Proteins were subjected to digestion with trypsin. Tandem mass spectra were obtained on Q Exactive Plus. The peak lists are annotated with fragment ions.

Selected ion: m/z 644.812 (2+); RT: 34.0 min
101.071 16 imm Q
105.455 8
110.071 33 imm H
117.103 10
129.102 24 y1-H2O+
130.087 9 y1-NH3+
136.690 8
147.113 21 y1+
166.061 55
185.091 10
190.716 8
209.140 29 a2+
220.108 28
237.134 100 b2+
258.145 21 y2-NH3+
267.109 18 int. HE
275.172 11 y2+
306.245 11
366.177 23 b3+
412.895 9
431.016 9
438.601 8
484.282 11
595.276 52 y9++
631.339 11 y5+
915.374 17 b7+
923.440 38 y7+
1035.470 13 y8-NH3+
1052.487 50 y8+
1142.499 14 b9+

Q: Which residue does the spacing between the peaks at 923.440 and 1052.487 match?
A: The distance between the peaks is 129.047, which fits the residue mass of glutamate (E), 129.043.

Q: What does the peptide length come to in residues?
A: Residues: 10.

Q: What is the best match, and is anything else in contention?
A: VHEYEEQVQK
Assignment confidence: 99%
Competing matches: -

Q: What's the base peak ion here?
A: That's b2+ at m/z 237.134, in other words the first 2 residues (VH), charge 1+.

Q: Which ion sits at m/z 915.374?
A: You are looking at b7+ at m/z 915.374, which corresponds to the first 7 residues (VHEYEEQ), charge 1+.